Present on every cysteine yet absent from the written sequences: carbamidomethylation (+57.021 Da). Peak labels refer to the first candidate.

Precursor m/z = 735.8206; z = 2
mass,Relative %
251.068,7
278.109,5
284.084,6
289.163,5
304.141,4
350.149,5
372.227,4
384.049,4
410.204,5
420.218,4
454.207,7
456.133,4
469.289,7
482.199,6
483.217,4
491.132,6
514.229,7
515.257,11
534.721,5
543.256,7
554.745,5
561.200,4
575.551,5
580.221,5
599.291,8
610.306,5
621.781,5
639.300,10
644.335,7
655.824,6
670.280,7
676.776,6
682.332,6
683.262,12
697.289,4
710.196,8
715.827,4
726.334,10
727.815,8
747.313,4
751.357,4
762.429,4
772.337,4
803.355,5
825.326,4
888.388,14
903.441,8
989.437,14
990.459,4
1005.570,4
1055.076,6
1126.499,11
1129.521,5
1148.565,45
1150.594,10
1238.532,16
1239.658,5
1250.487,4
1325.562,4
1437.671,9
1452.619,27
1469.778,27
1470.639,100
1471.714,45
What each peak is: a4 = 454.207 | b4 = 482.199 | y9-H2O(2+) = 554.745 | b10-H2O(2+) = 580.221 | b6 = 670.280 | y11-NH3(2+) = 676.776 | y7 = 888.388 | y8 = 989.437 | y9 = 1126.499 | p = 1470.639
Possible identities:
- TDQHTSYPCSFK (0.90)
PTMs: only the fixed ones; Chemical formula: C63H91N17O22S; Monoisotopic mass: 1469.6245 Da; Intensity explained: 28%; Bonds covered: 4 of 11; Protein: AN1-type zinc finger protein 1 (ZFAND1, Q8TCF1); Protein's organism: Homo sapiens

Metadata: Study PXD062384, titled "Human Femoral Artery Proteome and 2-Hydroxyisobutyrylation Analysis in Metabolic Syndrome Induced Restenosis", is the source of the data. The sample analysed here came from Homo sapiens. The protease here was trypsin. MS instrument: timsTOF Pro. Fragment m/z values are singly charged equivalents where a charge could be assigned, and as recorded otherwise.